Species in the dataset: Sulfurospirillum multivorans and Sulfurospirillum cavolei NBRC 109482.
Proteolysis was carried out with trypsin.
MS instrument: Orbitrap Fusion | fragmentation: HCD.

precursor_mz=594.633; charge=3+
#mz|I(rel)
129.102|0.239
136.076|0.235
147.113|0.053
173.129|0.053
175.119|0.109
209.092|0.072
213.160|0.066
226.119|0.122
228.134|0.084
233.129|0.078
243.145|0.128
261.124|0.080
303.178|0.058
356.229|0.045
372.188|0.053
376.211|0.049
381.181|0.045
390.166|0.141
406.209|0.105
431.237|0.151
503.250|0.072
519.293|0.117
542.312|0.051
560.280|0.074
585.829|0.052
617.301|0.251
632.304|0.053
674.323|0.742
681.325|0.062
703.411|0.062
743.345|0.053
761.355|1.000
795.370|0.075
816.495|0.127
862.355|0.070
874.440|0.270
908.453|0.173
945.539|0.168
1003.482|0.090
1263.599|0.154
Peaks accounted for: 175.119 -> y1, 303.178 -> y2, 431.237 -> y3, 560.280 -> y4, 617.301 -> y5, 674.323 -> y6, 761.355 -> y7, 381.181 -> y7^2, 874.440 -> y8, 1003.482 -> y9, 1263.599 -> y11, 632.304 -> y11^2, 228.134 -> b2, 356.229 -> b3, 519.293 -> b4, 908.453 -> b7, 743.345 -> y7-18, 233.129 -> int. YP-28, 243.145 -> int. NK, 261.124 -> int. YP, 390.166 -> int. PYE, 406.209 -> int. NKY, 503.250 -> int. PYEL, 136.076 -> immonium Y
Possible peptides: {"INKYPYELSGGEQQR": "very high"}
Modifications: none; Molecular formula: C78H120N22O26; Calculated monoisotopic mass: 1780.8744 Da; Bonds covered: 12 of 14; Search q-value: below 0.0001; Measured neutral mass: 1780.877 Da